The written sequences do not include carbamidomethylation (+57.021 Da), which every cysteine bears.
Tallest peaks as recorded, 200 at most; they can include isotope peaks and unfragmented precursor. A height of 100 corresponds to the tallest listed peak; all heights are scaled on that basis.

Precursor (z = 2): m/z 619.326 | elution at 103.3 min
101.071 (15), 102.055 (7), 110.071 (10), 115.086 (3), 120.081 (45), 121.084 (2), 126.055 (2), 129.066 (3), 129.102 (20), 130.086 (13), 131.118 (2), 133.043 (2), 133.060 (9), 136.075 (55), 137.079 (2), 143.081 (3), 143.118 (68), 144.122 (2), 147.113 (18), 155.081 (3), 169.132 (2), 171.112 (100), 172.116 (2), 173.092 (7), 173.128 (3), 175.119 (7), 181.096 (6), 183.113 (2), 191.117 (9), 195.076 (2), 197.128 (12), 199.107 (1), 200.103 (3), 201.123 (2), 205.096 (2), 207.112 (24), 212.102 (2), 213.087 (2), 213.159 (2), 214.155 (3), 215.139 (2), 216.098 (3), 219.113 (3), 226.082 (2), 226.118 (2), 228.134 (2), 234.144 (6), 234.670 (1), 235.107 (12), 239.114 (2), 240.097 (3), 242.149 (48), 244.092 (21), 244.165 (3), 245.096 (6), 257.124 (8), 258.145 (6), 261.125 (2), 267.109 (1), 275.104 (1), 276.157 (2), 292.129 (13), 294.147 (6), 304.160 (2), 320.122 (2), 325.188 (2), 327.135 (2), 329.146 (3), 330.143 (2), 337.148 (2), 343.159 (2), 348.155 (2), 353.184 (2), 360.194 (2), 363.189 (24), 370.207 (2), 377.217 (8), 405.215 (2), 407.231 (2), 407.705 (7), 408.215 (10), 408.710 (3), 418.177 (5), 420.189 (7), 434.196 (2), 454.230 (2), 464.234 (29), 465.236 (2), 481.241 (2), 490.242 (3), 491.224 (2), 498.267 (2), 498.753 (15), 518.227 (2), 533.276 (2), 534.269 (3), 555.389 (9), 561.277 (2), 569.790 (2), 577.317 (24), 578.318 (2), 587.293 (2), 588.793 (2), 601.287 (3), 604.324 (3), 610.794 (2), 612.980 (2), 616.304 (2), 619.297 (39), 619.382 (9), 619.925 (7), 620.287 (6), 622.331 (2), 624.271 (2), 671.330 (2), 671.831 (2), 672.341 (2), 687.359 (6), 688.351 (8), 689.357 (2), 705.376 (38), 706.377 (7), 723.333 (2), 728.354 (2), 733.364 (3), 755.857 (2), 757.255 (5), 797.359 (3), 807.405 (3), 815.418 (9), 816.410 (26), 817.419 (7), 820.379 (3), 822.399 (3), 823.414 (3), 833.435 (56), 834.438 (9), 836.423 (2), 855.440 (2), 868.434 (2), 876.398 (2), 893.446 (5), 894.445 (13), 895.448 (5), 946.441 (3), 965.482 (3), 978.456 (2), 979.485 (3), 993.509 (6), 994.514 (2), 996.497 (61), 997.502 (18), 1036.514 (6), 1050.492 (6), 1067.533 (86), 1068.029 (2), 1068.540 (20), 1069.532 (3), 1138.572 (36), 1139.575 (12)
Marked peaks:
* 171.112 = b2
* 1067.533 = y9
* 143.118 = a2
* 996.497 = y8
* 833.435 = y7
* 136.075 = imm Y
* 242.149 = b3
* 705.376 = y6
* 1138.572 = y10
* 464.234 = y4
* 816.410 = y7-NH3
* 207.112 = internal AY-CO
* 577.317 = y5
* 363.189 = y3
* 129.102 = y1-H2O
* 1068.540 = y9 isotope
* 147.113 = y1
* 997.502 = y8 isotope
* 498.753 = y8(2+)
* 101.071 = imm Q
* 130.086 = y1-NH3
* 292.129 = internal YQ
* 197.128 = internal LT-H2O
* 1139.575 = y10 isotope
* 235.107 = internal AY
* 408.215 = y7-H2O(2+)
* 815.418 = y7-H2O
* 834.438 = y7 isotope
* 257.124 = internal QQ
* 688.351 = y6-NH3
* 377.217 = a4
* 706.377 = y6 isotope
* 817.419 = y7-NH3 isotope
* 102.055 = imm E
* 420.189 = internal YQQ
* 258.145 = y2-H2O
* 534.269 = y9(2+)
* 490.242 = y8-NH3(2+)
* 115.086 = internal AA-CO
* 143.081 = internal AA
* 214.155 = a3
* 215.139 = internal LT
* 465.236 = y4 isotope
* 172.116 = b2 isotope
* 569.790 = y10(2+)
* 405.215 = b4
* 370.207 = internal QQL
* 533.276 = b5
* 578.318 = y5 isotope
* 491.224 = internal AYQQ
* 276.157 = y2
* 137.079 = imm Y isotope
* 689.357 = y6-NH3 isotope
* 561.277 = y10-NH3(2+)
* 144.122 = a2 isotope
Best hit: VAAYQQLTSEK (99%)
Modifications: none | Molecular formula: C54H88N14O19 | Calculated mass: 1236.6350 Da | Intensity explained: 69% | Bond coverage: 10 of 10

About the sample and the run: The sample was sourced from Homo sapiens. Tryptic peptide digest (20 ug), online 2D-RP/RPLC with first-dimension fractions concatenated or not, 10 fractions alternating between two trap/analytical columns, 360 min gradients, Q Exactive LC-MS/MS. The sample: fraction: 01. Peptides were fragmented with HCD.